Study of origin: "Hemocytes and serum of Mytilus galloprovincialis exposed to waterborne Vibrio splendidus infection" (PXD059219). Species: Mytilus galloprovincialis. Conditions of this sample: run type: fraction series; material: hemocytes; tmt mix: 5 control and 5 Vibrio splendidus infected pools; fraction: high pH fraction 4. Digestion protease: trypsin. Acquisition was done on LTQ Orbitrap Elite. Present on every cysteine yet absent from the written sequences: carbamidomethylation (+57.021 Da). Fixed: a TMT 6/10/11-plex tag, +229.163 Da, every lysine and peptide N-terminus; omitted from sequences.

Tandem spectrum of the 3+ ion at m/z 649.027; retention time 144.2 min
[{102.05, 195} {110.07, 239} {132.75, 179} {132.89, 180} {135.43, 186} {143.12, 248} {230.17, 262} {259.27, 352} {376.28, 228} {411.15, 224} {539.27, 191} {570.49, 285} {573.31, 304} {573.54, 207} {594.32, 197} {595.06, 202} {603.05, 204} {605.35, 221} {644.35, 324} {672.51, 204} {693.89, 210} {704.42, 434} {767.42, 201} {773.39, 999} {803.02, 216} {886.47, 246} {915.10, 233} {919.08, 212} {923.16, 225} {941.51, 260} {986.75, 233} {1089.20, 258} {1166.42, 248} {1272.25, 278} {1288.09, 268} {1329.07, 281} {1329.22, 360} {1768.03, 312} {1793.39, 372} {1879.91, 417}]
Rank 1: IDDAELQNIVNDK
Probability: 99%
Also possible: none close
PTMs: only the fixed ones; Chemical formula: C78[13C]8H143N19[15N]2O29; Share of listed intensity explained: 29%; Bonds covered: 7 of 12; From protein: Transforming growth factor-beta-induced protein (MGAL_10B071309, A0A8B6C1U1); Neutral mass: 1944.059 Da
What each peak is:
- 102.05: Imm-E
- 230.17: whole tag
- 376.28: y1
- 573.31: b3
- 605.35: y3
- 644.35: b4
- 704.42: y4
- 773.39: b5
- 886.47: b6